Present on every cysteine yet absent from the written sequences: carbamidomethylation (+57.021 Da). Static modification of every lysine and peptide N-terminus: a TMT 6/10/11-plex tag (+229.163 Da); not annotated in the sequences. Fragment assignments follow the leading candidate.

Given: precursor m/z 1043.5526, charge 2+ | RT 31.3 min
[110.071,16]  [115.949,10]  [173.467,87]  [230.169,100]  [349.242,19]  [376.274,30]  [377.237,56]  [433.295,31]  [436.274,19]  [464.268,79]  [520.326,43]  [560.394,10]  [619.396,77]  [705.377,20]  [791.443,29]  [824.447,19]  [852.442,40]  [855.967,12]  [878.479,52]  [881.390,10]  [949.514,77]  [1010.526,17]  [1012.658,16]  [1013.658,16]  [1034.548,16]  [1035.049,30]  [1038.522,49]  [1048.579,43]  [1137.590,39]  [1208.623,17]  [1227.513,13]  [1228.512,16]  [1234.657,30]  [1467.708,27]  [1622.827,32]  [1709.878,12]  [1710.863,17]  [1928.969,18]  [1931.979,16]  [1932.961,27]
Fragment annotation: y1 +K (376.274), y2 +G (433.295), y3 +S (520.326), y4 +V (619.396), y6 +GD (791.443), y7 +S (878.479), y8 +A (949.514), y9 +V (1048.579), y10 +W (1234.657), y14 (1622.827), y15 +S (1709.878), b1 +F (377.237), b2 +S (464.268), b5 +PSG (705.377), b6 +F (852.442), b7 +W (1038.522), b8 +V (1137.590), b9 +A (1208.623), b12 +SGD (1467.708), a1 (349.242), a2 (436.274), a6 (824.447), a7 (1010.526), precursor-H2O++ (1034.548), precursor-NH3++ (1035.049), cleaved tag (230.169)
Hits:
1. FSPSGFWVASGDVSGK (very high)
Chemical formula: C91[13C]8H146N20[15N]2O27 | Explained intensity: 78% | Backbone bonds with an ion: 12 of 15 | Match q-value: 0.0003

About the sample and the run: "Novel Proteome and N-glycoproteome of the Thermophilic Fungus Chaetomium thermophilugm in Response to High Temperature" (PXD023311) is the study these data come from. The sample under study is from Thermochaetoides thermophila. The enzyme used for digestion was trypsin. These are HCD spectra acquired on Q Exactive Plus.